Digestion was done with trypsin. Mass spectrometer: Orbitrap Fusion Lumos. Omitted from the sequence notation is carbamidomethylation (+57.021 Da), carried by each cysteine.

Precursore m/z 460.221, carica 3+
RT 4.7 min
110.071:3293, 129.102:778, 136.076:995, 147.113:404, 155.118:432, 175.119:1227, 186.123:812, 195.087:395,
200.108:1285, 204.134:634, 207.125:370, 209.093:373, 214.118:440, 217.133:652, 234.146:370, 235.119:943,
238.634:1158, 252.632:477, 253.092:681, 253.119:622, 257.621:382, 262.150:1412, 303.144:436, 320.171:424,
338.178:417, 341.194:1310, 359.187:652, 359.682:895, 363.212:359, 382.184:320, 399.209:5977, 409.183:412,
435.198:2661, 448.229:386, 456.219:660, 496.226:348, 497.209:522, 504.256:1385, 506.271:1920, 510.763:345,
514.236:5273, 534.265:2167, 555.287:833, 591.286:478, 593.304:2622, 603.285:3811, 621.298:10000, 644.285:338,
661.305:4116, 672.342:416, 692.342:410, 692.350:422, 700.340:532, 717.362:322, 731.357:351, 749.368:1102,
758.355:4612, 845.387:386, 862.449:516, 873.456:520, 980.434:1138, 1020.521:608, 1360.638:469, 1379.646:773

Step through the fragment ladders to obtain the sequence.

The precursor ion at m/z 460.221 carries charge 3+, so its neutral mass is 1377.641 Da.

From the C-terminus, the y series, with water plus one proton (19.018) as its origin:
y1 175.119: +156.101 = R
y2 262.150: +87.031 = S
y3 399.209: +137.059 = H
y4 514.236: +115.027 = D
y5 661.305: +147.069 = F
y6 758.355: +97.050 = P
y7 845.387: +87.032 = S
The last y ion falls 533.26 short of MH+, which corresponds to a gap, left open

b series, read from the N-terminus, starting from a proton (1.007):
b2 320.171: +319.164 = a gap that could be R + Y
b3 435.198: +115.027 = D
b4 534.265: +99.067 = V
b5 621.298: +87.033 = S

So far the sequence reads [319.164]DVSPFDHSR, with masses in place of the unread parts.

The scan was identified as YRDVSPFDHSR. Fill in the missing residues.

- YR: calculated 319.164, observed 319.164
Total: 1377.643 Da calculated, 1377.641 Da from the precursor.

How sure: very high
Ion assignments: 110.071: imm. H; 136.076: imm. Y; 175.119: y1; 200.108: y3^2+; 253.092: int DH; 257.621: y4^2+; 262.150: y2; 303.144: b2-NH3; 320.171: b2; 359.682: b6^2+; 382.184: y3-NH3; 399.209: y3; 435.198: b3; 496.226: y4-H2O; 497.209: y4-NH3; 506.271: a4; 514.236: y4; 534.265: b4; 593.304: a5; 603.285: b5-H2O; 621.298: b5; 661.305: y5; 700.340: b6-H2O; 758.355: y6; 845.387: y7